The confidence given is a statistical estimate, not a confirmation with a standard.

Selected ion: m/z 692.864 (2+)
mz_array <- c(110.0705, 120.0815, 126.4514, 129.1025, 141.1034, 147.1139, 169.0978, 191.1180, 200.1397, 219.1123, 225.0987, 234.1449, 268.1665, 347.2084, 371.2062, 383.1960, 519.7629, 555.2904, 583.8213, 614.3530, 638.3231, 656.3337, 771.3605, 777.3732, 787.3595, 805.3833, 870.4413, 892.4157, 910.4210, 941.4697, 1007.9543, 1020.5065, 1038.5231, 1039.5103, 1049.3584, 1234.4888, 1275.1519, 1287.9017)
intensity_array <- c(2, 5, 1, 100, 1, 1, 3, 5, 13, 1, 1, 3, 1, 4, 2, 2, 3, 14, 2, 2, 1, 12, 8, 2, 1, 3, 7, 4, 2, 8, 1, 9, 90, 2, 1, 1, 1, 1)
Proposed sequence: FAKPAVDTPSHSK (99%)
Modifications: none; Formula: C62H97N17O19; Backbone bonds with an ion: 10 of 12; From protein: Restriction of telomere capping protein 5 (SMACR_07385, A0A8S8ZKU0); Protein positions: 139-151; Taxon: Sordaria macrospora; Observed mass: 1383.713 Da; Residues the ladder does not order: F1-A2, P9-S10
Peak assignments: 110.0705 [imm. H] | 120.0815 [imm. F] | 129.1025 [y1-H2O] | 141.1034 [int PA-CO] | 147.1139 [y1] | 169.0978 [int PA] | 191.1180 [a2] | 200.1397 [int AK] | 219.1123 [b2] | 225.0987 [int SH] | 234.1449 [y2] | 268.1665 [int PAV] | 347.2084 [b3] | 371.2062 [y3] | 383.1960 [int PAVD] | 519.7629 [y10²⁺] | 555.2904 [y5] | 583.8213 [y11²⁺] | 638.3231 [y6-H2O] | 656.3337 [y6] | 771.3605 [y7] | 870.4413 [y8] | 941.4697 [y9] | 1020.5065 [y10-H2O] | 1038.5231 [y10]

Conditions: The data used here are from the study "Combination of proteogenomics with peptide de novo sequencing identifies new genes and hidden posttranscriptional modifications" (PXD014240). Derived from Sordaria macrospora. Sample details: strain: R19027 (wild type); genotype: wild type; genome: PRJNA391581; material: mycelium; time: 7 days; medium: BMM liquid medium; method: trypsin digestion, pH 8. Proteolysis was carried out with trypsin.